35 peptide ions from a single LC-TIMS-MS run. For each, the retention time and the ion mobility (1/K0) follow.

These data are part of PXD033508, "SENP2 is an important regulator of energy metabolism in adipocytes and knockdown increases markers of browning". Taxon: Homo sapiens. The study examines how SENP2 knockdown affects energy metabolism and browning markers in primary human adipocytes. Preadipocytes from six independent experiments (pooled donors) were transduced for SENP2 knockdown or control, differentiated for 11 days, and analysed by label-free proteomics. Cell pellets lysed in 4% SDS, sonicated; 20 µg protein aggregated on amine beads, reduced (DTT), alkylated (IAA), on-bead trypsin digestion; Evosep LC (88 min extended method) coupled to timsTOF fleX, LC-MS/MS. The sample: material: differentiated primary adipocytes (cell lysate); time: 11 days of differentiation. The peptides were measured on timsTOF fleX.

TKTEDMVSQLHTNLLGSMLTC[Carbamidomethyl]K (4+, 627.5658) RT 54.3 min; 1/K0 = 0.870
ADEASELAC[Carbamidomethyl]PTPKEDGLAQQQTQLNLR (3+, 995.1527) RT 32.2 min; 1/K0 = 1.020
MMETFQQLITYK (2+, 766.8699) RT 58.3 min; 1/K0 = 1.008
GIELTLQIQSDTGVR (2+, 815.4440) RT 55.6 min; 1/K0 = 1.054
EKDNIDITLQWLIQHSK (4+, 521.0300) RT 66.8 min; 1/K0 = 0.800
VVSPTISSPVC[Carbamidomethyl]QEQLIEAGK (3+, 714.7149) RT 38.5 min; 1/K0 = 0.878
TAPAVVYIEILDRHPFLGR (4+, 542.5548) RT 69.7 min; 1/K0 = 0.836
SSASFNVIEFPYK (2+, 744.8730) RT 51.5 min; 1/K0 = 0.967
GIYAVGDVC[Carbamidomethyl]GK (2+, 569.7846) RT 20.0 min; 1/K0 = 0.884
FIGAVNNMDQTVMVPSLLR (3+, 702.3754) RT 65.6 min; 1/K0 = 0.936
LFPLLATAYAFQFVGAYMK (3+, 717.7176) RT 81.4 min; 1/K0 = 0.953
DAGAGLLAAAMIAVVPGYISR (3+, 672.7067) RT 80.5 min; 1/K0 = 0.954
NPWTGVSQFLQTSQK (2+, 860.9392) RT 57.1 min; 1/K0 = 1.069
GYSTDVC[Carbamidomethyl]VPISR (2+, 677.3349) RT 25.2 min; 1/K0 = 0.945
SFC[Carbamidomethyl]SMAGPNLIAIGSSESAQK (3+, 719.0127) RT 49.3 min; 1/K0 = 0.929
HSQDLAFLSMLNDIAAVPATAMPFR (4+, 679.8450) RT 80.2 min; 1/K0 = 0.946
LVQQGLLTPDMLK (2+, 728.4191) RT 46.5 min; 1/K0 = 0.995
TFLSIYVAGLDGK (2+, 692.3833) RT 64.9 min; 1/K0 = 0.941
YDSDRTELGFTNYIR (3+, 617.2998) RT 40.0 min; 1/K0 = 0.809
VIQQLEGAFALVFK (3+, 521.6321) RT 79.6 min; 1/K0 = 0.800
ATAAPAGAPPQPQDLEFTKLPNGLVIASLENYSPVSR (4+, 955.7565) RT 73.8 min; 1/K0 = 1.088
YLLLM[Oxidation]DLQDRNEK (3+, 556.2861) RT 39.2 min; 1/K0 = 0.808
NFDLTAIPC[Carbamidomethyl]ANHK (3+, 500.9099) RT 32.8 min; 1/K0 = 0.792
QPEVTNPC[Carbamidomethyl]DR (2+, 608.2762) RT 6.0 min; 1/K0 = 0.870
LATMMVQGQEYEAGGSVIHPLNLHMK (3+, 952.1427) RT 45.0 min; 1/K0 = 1.056
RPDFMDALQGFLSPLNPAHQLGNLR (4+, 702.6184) RT 79.6 min; 1/K0 = 0.921
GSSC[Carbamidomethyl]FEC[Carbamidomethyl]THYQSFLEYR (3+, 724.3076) RT 41.2 min; 1/K0 = 0.875
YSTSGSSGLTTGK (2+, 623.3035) RT 5.9 min; 1/K0 = 0.891
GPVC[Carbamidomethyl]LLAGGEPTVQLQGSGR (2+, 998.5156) RT 42.4 min; 1/K0 = 1.128
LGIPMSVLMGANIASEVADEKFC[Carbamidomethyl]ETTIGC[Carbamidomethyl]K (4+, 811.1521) RT 79.4 min; 1/K0 = 1.003
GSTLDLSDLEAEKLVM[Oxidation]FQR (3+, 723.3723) RT 56.0 min; 1/K0 = 0.949
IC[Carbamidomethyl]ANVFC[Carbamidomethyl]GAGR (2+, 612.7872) RT 24.4 min; 1/K0 = 0.882
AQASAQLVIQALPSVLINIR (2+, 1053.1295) RT 79.8 min; 1/K0 = 1.193
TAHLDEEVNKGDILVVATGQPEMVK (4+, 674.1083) RT 39.1 min; 1/K0 = 0.936
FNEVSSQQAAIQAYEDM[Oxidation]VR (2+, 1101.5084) RT 42.8 min; 1/K0 = 1.185